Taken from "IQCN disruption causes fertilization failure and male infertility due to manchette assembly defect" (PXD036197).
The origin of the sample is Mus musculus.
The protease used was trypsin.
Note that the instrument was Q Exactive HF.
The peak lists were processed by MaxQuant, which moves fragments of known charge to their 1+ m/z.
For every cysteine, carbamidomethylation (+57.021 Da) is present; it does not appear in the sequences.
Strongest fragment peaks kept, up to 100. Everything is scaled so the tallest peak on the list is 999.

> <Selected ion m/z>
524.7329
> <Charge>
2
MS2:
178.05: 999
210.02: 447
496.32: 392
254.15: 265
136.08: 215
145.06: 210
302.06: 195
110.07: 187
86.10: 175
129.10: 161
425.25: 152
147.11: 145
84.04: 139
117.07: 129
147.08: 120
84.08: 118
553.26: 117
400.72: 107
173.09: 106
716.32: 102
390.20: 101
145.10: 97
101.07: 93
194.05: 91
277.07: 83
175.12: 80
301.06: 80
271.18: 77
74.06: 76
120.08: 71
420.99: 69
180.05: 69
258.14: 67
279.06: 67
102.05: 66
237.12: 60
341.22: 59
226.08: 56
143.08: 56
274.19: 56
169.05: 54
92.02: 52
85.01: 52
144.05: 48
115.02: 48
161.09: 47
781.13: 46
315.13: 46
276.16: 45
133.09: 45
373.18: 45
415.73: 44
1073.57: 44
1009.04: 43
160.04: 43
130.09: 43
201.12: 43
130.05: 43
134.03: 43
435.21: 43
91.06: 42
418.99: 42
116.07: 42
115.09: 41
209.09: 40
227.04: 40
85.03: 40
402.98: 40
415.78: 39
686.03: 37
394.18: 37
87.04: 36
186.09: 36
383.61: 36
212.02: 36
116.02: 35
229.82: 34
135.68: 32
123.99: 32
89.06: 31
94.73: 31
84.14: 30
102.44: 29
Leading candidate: SGSTYYNEK, 0.95
Modifications: none; Chemical formula: C45H65N11O18; Calculated monoisotopic mass: 1047.4509 Da; Intensity explained: 24%; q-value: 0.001; Precursor neutral mass: 1047.451 Da; Termini: one end was not made by the enzyme
Peak annotations: 147.11 (y1), 276.16 (y2), 390.20 (y3), 553.26 (y4), 716.32 (y5), 145.06 (b2), 129.10 (y1-H2O), 130.09 (y1-NH3), 258.14 (y2-H2O), 373.18 (y3-NH3), 315.13 (b4-H2O), 117.07 (a2), 74.06 (imm(T)), 84.04 (imm(E-H2O)), 84.08 (imm(K-NH3)), 102.05 (imm(E)), 136.08 (imm(Y))